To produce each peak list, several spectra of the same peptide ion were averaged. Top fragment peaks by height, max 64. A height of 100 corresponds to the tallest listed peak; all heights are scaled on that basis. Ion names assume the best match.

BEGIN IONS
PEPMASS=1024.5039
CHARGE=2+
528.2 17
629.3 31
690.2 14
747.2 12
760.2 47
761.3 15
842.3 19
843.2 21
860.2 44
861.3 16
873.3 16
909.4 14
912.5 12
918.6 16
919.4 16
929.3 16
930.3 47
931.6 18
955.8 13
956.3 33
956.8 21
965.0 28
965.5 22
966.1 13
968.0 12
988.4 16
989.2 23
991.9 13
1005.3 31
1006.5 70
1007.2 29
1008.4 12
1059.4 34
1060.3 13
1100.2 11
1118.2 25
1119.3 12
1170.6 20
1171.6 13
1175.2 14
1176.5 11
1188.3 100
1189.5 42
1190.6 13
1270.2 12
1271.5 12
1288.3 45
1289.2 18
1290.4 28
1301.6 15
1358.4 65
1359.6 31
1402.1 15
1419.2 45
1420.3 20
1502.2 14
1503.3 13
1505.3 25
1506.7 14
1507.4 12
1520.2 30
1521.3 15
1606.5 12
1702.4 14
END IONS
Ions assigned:
- y5, 528.2
- y6, 629.3
- y7, 760.2
- y8, 873.3
- y9, 930.3
- y10, 1059.4
- y11, 1188.3
- y12, 1301.6
- y13, 1358.4
- y14, 1505.3
- y15, 1606.5
- b6, 690.2
- b7, 747.2
- b8, 860.2
- b9, 989.2
- b10, 1118.2
- b11, 1175.2
- b12, 1288.3
- b13, 1419.2
- b8-H2O, 842.3
- b8-NH3, 843.2
- b10-H2O, 1100.2
- b12-NH3, 1271.5
- y7 13C, 761.3
- b8 13C, 861.3
- y10 13C, 1060.3
- b10 13C, 1119.3
- y11 13C, 1189.5
- b12 13C, 1289.2
- y13 13C, 1359.6
- b13 13C, 1420.3
ID: VINDTFGIEEGLMTTVHAT (confidence 99%)
Mods: none; Formula: C89H142N22O31S; Bond coverage: 11 of 18

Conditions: The sample was prepared from Schizosaccharomyces pombe. MS/MS fragmentation: CID. Fragment masses are of low resolution, good to about 0.5 m/z.